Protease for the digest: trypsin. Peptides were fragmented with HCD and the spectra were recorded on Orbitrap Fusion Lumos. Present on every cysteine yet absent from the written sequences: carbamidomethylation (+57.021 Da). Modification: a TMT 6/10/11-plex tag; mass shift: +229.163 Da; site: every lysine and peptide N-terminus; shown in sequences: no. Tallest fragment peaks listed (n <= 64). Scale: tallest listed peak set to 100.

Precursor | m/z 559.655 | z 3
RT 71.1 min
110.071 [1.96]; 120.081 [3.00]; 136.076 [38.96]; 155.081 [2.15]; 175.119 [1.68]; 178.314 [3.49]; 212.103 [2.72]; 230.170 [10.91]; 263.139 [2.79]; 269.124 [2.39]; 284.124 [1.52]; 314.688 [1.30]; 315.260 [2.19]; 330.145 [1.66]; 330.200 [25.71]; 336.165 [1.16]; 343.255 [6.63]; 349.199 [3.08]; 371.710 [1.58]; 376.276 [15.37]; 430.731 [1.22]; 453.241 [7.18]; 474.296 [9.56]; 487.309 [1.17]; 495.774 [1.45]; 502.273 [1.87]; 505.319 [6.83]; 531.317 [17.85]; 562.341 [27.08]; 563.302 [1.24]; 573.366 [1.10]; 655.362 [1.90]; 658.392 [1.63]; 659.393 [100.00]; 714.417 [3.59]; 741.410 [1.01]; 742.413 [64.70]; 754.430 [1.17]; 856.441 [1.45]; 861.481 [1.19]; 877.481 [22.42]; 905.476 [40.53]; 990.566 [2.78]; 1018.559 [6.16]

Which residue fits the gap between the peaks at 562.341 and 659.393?
Between the peaks lies a gap of 97.052, matching proline (P), for which the residue mass is 97.053.

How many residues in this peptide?
The peptide is 11 residues long.

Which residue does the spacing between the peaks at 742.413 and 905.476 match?
Observed difference: 163.063. Matching residue: tyrosine (Y). Residue mass: 163.063.

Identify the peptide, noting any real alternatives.
* IMGPNYIPGEK | 0.99

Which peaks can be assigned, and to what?
136.076 imm(Y)
155.081 GP internal
212.103 PN internal
230.170 cleaved tag
269.124 GPN internal
284.124 PGE internal
315.260 a1
330.200 y4^2
343.255 b1
376.276 y1
474.296 b2
487.309 y2-H2O
505.319 y2
531.317 b3
562.341 y3
659.393 y4
714.417 a5
742.413 b5
877.481 a6
905.476 b6
990.566 a7
1018.559 b7

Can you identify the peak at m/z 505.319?
Peak m/z 505.319 -> y2: the last 2 residues (EK), charge 1+.

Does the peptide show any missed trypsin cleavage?
No missed sites.

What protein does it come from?
Elongation factor 2 (LOS1, Q9ASR1), residues 411 to 421.